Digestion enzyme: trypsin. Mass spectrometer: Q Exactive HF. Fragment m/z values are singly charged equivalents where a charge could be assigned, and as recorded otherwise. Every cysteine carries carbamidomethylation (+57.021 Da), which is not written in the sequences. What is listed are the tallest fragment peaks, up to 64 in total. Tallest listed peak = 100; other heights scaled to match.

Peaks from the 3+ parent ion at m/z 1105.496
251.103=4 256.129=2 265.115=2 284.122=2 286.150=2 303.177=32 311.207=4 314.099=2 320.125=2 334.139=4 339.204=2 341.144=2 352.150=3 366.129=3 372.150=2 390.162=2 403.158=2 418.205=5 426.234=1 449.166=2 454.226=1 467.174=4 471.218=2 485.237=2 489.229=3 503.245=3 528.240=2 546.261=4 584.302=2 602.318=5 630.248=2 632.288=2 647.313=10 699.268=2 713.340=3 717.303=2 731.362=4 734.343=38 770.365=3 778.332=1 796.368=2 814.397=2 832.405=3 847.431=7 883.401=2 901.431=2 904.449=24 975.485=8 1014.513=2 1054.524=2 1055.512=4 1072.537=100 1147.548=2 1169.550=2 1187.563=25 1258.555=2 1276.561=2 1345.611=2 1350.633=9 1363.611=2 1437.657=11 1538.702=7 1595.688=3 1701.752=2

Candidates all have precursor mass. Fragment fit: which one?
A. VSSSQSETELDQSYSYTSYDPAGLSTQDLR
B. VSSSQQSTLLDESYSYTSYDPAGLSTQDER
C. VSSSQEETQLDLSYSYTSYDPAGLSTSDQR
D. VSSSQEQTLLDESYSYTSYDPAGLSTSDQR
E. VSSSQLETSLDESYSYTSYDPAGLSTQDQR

(E)

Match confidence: 0.99
Labelled peaks: 251.103 = internal SY, 256.129 = b3-H2O, 284.122 = internal DPA, 286.150 = y2-NH3, 303.177 = y2, 334.139 = internal SYT-H2O, 339.204 = internal PAGL, 341.144 = internal DPAG, 352.150 = internal SYT, 366.129 = internal SYD, 372.150 = internal QDQ, 390.162 = internal SSSQ, 418.205 = y3, 426.234 = internal PAGLS, 467.174 = internal ESYS, 471.218 = b5-H2O, 489.229 = b5, 546.261 = y4, 584.302 = b6-H2O, 602.318 = b6, 647.313 = y5, 713.340 = b7-H2O, 717.303 = y6-NH3, 731.362 = b7, 734.343 = y6, 814.397 = b8-H2O, 832.405 = b8, 847.431 = y7, 901.431 = b9-H2O, 904.449 = y8, 975.485 = y9, 1014.513 = b10-H2O, 1054.524 = y10-H2O, 1055.512 = y10-NH3, 1072.537 = y10, 1147.548 = b11, 1169.550 = y11-H2O, 1187.563 = y11, 1345.611 = b13-H2O, 1350.633 = y12, 1363.611 = b13, 1437.657 = y13, 1538.702 = y14, 1595.688 = b15-H2O, 1701.752 = y15